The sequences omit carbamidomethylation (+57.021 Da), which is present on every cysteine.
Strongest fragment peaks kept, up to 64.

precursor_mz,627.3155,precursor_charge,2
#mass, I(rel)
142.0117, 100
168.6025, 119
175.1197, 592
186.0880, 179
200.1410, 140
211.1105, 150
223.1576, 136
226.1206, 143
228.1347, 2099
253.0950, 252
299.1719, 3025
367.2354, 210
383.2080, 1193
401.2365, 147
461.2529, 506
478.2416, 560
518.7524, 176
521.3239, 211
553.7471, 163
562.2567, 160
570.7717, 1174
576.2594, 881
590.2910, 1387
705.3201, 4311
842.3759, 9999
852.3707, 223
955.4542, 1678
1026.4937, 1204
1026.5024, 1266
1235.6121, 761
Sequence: LNALHDEANTR
Confidence: firm, 99%
Also possible: n/a
Mods: none
Molecular formula: C51H84N18O19
Share of listed intensity explained: 83%
Bonds covered: 8 of 10
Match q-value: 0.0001
Protein: Dedicator of cytokinesis protein 1 isoform X1 (LOC113495489, A0A7E5VP45)
Species: Trichoplusia ni
Neutral mass: 1252.616 Da
Assigned peaks: {"y1": 175.1197, "y4": 461.2529, "y5": 590.2910, "y6": 705.3201, "y7": 842.3759, "y8": 955.4542, "y8(2+)": 478.2416, "y9": 1026.4937, "y10(2+)": 570.7717, "b2": 228.1347, "b3": 299.1719, "y10-NH3(2+)": 562.2567, "b2-NH3": 211.1105, "a2": 200.1410, "int. NA": 186.0880, "int. HD": 253.0950}

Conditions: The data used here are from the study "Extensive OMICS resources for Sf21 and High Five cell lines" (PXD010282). Species in the dataset: Spodoptera frugiperda and Trichoplusia ni. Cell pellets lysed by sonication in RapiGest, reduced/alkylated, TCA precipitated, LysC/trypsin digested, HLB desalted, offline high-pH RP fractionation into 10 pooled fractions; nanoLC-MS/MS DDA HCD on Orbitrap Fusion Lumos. Recorded for this sample: strain: High Five; material: cells; extract: tryptic peptides, high pH reversed-phase prefractionated; method: MaxQuant Andromeda peak list, HCD FTMS. The proteins had been digested by trypsin. Peaks come from MaxQuant's processed lists, in which most multiply charged fragments are given as 1+.